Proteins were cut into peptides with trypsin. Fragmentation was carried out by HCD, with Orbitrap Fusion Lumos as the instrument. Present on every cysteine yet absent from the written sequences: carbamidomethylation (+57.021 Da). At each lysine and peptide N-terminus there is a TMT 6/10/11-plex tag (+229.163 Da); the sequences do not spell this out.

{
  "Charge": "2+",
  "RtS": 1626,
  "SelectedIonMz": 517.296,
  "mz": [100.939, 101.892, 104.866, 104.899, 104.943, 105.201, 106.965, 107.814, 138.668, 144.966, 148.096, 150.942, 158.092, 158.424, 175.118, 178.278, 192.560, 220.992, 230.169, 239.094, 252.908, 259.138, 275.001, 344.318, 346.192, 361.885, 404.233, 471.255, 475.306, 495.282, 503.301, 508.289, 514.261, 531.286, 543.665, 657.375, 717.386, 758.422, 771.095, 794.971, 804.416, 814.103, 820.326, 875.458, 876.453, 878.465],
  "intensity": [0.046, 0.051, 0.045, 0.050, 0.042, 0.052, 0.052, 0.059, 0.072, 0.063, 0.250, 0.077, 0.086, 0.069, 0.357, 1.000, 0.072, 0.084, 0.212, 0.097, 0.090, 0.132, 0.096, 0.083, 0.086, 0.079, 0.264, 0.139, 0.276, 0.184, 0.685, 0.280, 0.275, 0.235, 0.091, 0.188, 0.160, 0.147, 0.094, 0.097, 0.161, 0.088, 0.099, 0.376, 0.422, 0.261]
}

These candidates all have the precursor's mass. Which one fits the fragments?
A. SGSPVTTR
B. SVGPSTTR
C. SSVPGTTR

Which one? C, SSVPGTTR. Ion types: b and y; matched: 4 for A, 4 for B and 7 for C.

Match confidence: 99%
Interpreted peaks:
  158.092 y1-17
  175.118 y1
  230.169 intact tag
  259.138 y2-17
  404.233 b2
  475.306 a3
  503.301 b3
  508.289 precursor-18^2+
  514.261 y5-17
  531.286 y5
  657.375 b5
  717.386 y7
  758.422 b6